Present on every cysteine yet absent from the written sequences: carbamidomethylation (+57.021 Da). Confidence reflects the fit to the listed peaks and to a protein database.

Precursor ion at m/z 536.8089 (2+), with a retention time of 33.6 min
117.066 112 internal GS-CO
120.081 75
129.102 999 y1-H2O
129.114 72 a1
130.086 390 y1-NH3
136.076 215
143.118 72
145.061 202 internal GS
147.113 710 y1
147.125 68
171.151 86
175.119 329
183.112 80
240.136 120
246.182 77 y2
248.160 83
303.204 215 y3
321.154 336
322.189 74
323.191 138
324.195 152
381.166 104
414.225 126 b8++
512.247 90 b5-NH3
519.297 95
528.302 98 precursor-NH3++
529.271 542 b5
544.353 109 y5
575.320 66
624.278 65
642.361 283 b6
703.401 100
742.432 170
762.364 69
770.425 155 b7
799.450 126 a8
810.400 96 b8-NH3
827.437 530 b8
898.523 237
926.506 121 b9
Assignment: RGSLDLQGVK
Posterior probability: 0.99
Other candidates: none
PTMs: none
Elemental formula: C45H81N15O15
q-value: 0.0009
Organism: Cupriavidus metallidurans
Precursor neutral mass: 1071.603 Da

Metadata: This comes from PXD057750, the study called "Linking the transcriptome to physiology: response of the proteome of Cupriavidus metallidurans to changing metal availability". Organism(s): Cupriavidus metallidurans CH34. Sample details: medium: Tris-buffered mineral salt medium with sodium gluconate. Digestion enzyme: trypsin. The measurements used Orbitrap Exploris 480 as the mass spectrometer and HCD for fragmentation.